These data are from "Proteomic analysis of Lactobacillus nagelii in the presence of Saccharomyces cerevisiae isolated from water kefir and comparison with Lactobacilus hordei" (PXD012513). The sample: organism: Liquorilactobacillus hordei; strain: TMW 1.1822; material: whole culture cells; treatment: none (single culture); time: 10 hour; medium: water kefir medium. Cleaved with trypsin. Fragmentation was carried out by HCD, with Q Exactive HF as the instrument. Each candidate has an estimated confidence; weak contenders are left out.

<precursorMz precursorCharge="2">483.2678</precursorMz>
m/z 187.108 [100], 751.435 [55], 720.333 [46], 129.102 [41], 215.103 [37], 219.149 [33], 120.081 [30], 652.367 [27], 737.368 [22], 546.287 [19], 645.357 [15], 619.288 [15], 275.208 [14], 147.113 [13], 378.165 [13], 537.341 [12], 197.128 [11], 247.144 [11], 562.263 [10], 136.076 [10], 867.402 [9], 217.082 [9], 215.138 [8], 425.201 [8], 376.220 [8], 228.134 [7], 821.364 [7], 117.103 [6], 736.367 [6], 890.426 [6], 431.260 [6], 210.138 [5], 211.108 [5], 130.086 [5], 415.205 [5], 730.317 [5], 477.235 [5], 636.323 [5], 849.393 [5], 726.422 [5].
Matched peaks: 147.113 is y1; 275.208 is y2; 537.341 is y4; 652.367 is y5; 751.435 is y6; 376.220 is y6^2+; 215.103 is b2; 129.102 is y1-H2O; 130.086 is y1-NH3; 187.108 is a2; 378.165 is internal VDY; 477.235 is internal VVDY; 136.076 is imm Y
Candidates:
1. DVVDYVKK	0.99
Chemical formula: C44H72N10O14
Error: -2.0 ppm
Intensity explained: 52%
Cleavages seen: 5 of 7
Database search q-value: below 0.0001